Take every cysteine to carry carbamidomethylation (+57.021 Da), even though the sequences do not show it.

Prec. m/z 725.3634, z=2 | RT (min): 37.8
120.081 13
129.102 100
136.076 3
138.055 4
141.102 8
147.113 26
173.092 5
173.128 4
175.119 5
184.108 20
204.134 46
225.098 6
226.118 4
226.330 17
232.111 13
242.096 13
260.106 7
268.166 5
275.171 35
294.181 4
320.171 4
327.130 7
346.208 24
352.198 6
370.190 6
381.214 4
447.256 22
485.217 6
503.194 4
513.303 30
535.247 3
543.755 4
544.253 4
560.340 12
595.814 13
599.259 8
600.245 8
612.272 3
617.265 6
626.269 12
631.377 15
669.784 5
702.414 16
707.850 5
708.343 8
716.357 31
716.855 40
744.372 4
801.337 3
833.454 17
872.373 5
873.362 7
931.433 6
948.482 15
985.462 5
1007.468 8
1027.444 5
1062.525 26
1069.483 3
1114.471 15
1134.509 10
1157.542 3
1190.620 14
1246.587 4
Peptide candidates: {"QMKNDMAALTAAGK": "almost certain, 99%"}
Mods: none
Formula: C59H104N18O20S2
Mass error: +0.5 ppm
Backbone bonds with an ion: 12 of 13
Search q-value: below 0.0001
Measured neutral mass: 1448.712 Da
Order not shown by the fragments: Q1-M2
Peak assignments: y_1-H2O at 129.102; y_1 at 147.113; internal TA at 173.092; y_2 at 204.134; a_2 at 232.111; b_2-H2O at 242.096; b_2 at 260.106; y_3 at 275.171; y_4 at 346.208; b_3-H2O at 370.190; y_5 at 447.256; b_4-NH3 at 485.217; b_10-H2O²⁺ at 543.755; b_10-NH3²⁺ at 544.253; y_6 at 560.340; y_12²⁺ at 595.814; b_5-H2O at 599.259; b_5-NH3 at 600.245; b_5 at 617.265; y_7 at 631.377; y_8 at 702.414; p-H2O²⁺ at 716.357; p-NH3²⁺ at 716.855; b_7-H2O at 801.337; y_9 at 833.454; b_8-H2O at 872.373; b_8-NH3 at 873.362; y_10 at 948.482; b_9-H2O at 985.462; y_11 at 1062.525; b_11-H2O at 1157.542; y_12 at 1190.620; b_12 at 1246.587

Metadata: Organism: Rattus norvegicus. Protease: trypsin. The instrument was Orbitrap Exploris 480.